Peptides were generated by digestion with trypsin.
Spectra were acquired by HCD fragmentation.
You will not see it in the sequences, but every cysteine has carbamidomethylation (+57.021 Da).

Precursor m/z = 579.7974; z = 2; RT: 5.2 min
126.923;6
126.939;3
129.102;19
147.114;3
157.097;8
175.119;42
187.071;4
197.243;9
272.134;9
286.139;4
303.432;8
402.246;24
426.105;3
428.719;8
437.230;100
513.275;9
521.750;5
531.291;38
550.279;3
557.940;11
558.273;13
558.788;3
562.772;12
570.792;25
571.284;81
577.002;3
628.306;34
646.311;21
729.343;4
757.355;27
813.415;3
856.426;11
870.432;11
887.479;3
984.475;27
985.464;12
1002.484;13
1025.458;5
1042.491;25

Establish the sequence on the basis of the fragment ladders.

Neutral precursor mass: 1157.580 Da, from m/z 579.7974 at charge 2+.

y-ion series, C-terminus onward, starting at 19.018 (water plus a proton):
y1 175.119: +156.101 = R
y3 402.246: +227.127 = a gap (could be A + R, or L/I + N, or Q + V, in either order)
y4 531.291: +129.045 = E
y5 646.311: +115.020 = D
y(n) 1002.484: +356.173 = unidentified residues
MH+ exceeds the last y ion by 156.10, corresponding to a gap (could be R, or G + V, in either order)

The b-ion series, read from the N-terminus, with a start of 1.007 (one proton):
b(n) 157.097: +156.090 = a gap (could be R, or G + V, in either order)
b(n) 286.139: +129.042 = E
b(n) 513.275: +227.136 = a gap (could be A + R, or L/I + N, or Q + V, in either order)
b(n) 628.306: +115.031 = D
b(n) 757.355: +129.049 = E
b(n) 870.432: +113.077 = L/I
b(n) 984.475: +114.043 = N
The whole peptide (MH+ - H2O) lies 156.10 above the last b ion, matching R

Combined: <156.090>E<227.136>DELNR. These steps give only the mass of each gap. I and L are not distinguished.

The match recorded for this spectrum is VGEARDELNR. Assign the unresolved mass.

VG weighs 156.090, for the gap of 156.090.
AR weighs 227.138, for the gap of 227.136.
Whole peptide: calculated 1157.579 Da, measured 1157.580.

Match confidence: very strong, 99%
Matched peaks:
a2 129.102
b2 157.097
y1 175.119
internal-GE 187.071
y2-NH3 272.134
b3 286.139
y3 402.246
y7-NH3 2+ 428.719
y7 2+ 437.230
b5 513.275
y9-NH3 2+ 521.750
y4 531.291
precursor-H2O 2+ 570.792
precursor-NH3 2+ 571.284
b6 628.306
y5 646.311
b7 757.355
y7-NH3 856.426
b8 870.432
b9 984.475
y8-NH3 985.464
y8 1002.484
y9-NH3 1042.491